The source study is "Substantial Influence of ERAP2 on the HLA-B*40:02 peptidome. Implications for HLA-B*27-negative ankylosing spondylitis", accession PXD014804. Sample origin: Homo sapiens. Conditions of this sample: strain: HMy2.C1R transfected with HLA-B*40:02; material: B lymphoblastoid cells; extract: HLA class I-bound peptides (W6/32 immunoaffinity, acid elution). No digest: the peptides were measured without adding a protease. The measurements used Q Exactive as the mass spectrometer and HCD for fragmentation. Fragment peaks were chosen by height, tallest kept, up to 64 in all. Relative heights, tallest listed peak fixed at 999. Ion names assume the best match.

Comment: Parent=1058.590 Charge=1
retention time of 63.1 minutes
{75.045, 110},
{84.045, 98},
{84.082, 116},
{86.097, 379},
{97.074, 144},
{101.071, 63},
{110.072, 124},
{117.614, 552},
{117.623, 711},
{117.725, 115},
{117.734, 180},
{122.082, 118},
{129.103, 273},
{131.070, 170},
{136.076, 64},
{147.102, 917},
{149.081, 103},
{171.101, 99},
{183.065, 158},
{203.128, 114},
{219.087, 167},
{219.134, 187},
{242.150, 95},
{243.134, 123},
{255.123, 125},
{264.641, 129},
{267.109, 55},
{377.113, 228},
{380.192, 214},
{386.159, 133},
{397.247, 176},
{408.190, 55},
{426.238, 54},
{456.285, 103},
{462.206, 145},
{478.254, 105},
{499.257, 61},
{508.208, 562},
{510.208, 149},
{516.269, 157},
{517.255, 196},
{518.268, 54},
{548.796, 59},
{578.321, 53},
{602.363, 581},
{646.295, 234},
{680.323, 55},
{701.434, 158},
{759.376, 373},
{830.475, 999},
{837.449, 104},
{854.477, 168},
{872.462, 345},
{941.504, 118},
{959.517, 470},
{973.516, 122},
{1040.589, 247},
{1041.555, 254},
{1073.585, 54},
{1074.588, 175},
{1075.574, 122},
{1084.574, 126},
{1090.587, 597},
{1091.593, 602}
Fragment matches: 602.363 (y(5)); 830.475 (y(7)); 959.517 (y(8)); 854.477 (b(7)); 941.504 (b(8)); 837.449 (b(7)-NH3); 1041.555 (prec-NH3); 84.045 (immonium E-H2O); 86.097 (immonium L/I); 101.071 (immonium Q)
ID: VELDLQRSV 85%; alternatively VEERNLLSV 5%
Another sequence also explains some of the peaks.
Mods: none
Theoretical neutral mass: 1057.5768 Da
Share of listed intensity explained: 23%
Bond coverage: 5 of 8
Measured neutral mass: 1057.583 Da
Order not shown by the fragments: L3-D4, L5-R7